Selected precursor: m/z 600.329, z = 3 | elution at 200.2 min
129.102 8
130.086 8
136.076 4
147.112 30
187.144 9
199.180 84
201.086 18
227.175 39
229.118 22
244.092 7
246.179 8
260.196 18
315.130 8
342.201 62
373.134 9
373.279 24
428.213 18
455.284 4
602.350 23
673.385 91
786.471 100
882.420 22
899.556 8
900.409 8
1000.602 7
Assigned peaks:
  786.471 y7
  673.385 y6
  199.180 a2
  342.201 internal ELV
  227.175 b2
  147.112 y1
  602.350 y5
  882.420 b9-H2O
  428.213 internal LANE
  201.086 internal AE
  373.134 internal AEGD
  899.556 y8
  129.102 y1-H2O
  130.086 y1-NH3
  315.130 internal ANE
  246.179 y2
  244.092 internal NE
  1000.602 y9
ID: LIAEGDAETILANELVK
Posterior probability: 99%
Modified residues: none; Cleavages seen: 8 of 16; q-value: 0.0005; Taxon: Pseudomonas putida; Precursor neutral mass: 1797.965 Da; Residues whose order the peaks leave open: A3-E8, N13-L15

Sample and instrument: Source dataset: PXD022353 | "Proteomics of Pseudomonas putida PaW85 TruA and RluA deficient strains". This sample is of Pseudomonas putida KT2440 origin. Conditions of this sample: strain: PaW85 (KT2440 isogenic); material: whole cells; genotype: truA deletion; medium: M9 glucose + casamino acids; time: mid-log phase. Digestion enzyme: trypsin. Measurements were performed with LTQ Orbitrap XL as the instrument.